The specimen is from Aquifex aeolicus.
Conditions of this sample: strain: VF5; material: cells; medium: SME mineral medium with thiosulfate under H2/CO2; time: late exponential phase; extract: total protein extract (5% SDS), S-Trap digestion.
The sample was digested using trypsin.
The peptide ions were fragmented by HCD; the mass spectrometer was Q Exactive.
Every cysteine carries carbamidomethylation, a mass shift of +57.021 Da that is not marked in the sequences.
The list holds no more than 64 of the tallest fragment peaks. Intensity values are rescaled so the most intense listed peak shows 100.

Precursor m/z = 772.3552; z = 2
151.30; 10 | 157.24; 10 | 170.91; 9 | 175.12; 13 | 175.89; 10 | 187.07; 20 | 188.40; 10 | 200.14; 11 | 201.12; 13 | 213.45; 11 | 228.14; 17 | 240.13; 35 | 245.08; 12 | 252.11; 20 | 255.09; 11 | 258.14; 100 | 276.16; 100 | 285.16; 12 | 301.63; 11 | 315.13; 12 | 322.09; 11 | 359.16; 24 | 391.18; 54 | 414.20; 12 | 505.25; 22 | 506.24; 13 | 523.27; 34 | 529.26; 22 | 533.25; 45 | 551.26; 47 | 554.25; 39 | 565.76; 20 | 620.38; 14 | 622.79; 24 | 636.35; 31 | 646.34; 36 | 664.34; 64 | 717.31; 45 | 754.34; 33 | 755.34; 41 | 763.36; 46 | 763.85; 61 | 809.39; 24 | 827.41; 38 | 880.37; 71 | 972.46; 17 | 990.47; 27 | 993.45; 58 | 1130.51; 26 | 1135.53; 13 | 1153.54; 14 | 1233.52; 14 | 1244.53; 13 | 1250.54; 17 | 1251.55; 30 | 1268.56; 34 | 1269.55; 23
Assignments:
y2 +EK 276.16
y3 +D 391.18
y4 +Y 554.25
y5 +Y 717.31
y6 +Y 880.37
y7 +I 993.45
y8 +H 1130.51
y8^2+ 565.76
y9^2+ +N 622.79
b2 +EG 187.07
b4 +LN 414.20
b5 +H 551.26
b6 +I 664.34
b7 +Y 827.41
b8 +Y 990.47
b9 +Y 1153.54
b10 +D 1268.56
y2-18 258.14
b5-18 533.25
b6-18 646.34
b7-18 809.39
b8-18 972.46
b9-18 1135.53
b10-18 1250.54
a5 523.27
a6 636.35
precursor-18^2+ 763.36
int(LN-28) 200.14
int(LN) 228.14
int(DE) 245.08
int(NH) 252.11
int(GLN) 285.16
precursor-18^2+ M+1 763.85
Call: EGLNHIYYYDEK
Probability: 0.99
Molecular formula: C71H98N16O23; Calculated mass: 1542.6991 Da; Mass error: -2.1 ppm; Matched intensity: 74%; Backbone bonds with an ion: 9 of 11; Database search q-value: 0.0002; Protein match: Uncharacterized protein aq_545 (aq_545, O66822); Species: Aquifex aeolicus; Specificity: one end was not made by the enzyme; Order not fixed by the main ion series: E1-G2, E11-K12